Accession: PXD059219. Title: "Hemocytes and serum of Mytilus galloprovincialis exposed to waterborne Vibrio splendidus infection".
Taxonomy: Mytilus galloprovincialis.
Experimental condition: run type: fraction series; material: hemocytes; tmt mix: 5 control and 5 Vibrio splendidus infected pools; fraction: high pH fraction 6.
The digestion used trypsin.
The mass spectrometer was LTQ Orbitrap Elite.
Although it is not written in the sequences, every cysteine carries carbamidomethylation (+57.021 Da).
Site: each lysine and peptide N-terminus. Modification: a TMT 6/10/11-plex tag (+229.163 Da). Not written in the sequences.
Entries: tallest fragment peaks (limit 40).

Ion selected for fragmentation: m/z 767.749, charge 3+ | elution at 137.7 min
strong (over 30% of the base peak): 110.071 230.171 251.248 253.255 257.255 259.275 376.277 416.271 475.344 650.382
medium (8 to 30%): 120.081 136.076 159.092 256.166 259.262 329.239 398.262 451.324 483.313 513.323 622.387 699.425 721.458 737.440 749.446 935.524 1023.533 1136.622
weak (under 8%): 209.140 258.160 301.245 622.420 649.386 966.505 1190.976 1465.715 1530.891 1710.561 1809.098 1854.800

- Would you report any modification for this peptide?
  Negative.

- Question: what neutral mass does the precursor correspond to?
  The expression (m/z − 1.00728) × 3 evaluates to 2300.225 Da.

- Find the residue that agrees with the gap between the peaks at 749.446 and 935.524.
  A residue mass of 186.079, that of tryptophan (W), matches the observed gap of 186.078.

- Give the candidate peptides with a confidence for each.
  VSPHVWETLGDNDFVK (very strong)

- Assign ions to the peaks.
  376.277 [y1], 475.344 [y2], 622.420 [y3], 737.440 [y4], 966.505 [y6], 1023.533 [y7], 1136.622 [y8], 329.239 [b1], 416.271 [b2], 513.323 [b3], 650.382 [b4], 749.446 [b5], 935.524 [b6], 398.262 [b2-H2O], 301.245 [a1], 622.387 [a4], 721.458 [a5], 110.071 [imm(H)], 120.081 [imm(F)], 159.092 [imm(W)], 230.171 [whole tag]

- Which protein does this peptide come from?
  Phosphoenolpyruvate carboxykinase (G5D8W7), residues 84 to 99.

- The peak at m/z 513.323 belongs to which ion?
  For m/z 513.323, the assignment is b3: the first 3 residues (VSP), charge 1+.

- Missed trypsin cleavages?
  Missed sites: 0.